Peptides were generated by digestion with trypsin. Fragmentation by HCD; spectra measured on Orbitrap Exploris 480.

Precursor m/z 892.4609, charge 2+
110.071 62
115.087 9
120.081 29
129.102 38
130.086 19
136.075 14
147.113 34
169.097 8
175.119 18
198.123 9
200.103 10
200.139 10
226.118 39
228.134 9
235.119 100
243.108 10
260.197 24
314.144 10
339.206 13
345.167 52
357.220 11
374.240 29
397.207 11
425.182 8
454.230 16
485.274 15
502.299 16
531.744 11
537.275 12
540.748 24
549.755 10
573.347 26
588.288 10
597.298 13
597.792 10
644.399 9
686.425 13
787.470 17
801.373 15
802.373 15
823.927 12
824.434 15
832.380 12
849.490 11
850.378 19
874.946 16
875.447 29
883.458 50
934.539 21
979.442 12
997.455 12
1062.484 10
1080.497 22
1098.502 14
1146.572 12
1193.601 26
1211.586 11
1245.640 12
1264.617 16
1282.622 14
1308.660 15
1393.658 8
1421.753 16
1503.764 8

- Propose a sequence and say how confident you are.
  HPQLDC(cam)VFTLAQNLK
Certainty: 99%

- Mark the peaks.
  235.119 b2+, 110.071 immonium H, 345.167 b3-H2O+, 883.458 parent-H2O++, 226.118 internal PQ, 129.102 y1-H2O+, 147.113 y1+, 374.240 y3+, 120.081 immonium F, 260.197 y2+, 540.748 b9-H2O++, 1080.497 b9-H2O+, 934.539 y8+, 850.378 b7+, 130.086 y1-NH3+, 787.470 y7+, 454.230 internal PQLD, 1421.753 y12+, 502.299 y4+, 1264.617 b11-H2O+, 1308.660 y11+, 485.274 y4-NH3+, 824.434 y14++ M+1, 1098.502 b9+, 1282.622 b11+, 686.425 y6+, 597.298 b10-H2O++, 997.455 b8+, 823.927 y14++, 832.380 b7-H2O+, 979.442 b8-H2O+, 1211.586 b10+, 314.144 internal AQN, 549.755 b9++, 200.139 internal NL-CO, 200.103 internal AQ, 243.108 internal QN, 228.134 internal NL, 198.123 internal PQ-CO, 1393.658 b12-NH3+

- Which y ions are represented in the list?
  y1, y2, y3, y4, y6, y7, y8, y11, y12 and y14.

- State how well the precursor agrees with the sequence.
  That is an error of -0.8 ppm, since the calculated m/z is 892.4616.

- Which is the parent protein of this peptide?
  Utrophin (Utrn, E9Q6R7), residues 2278 to 2292.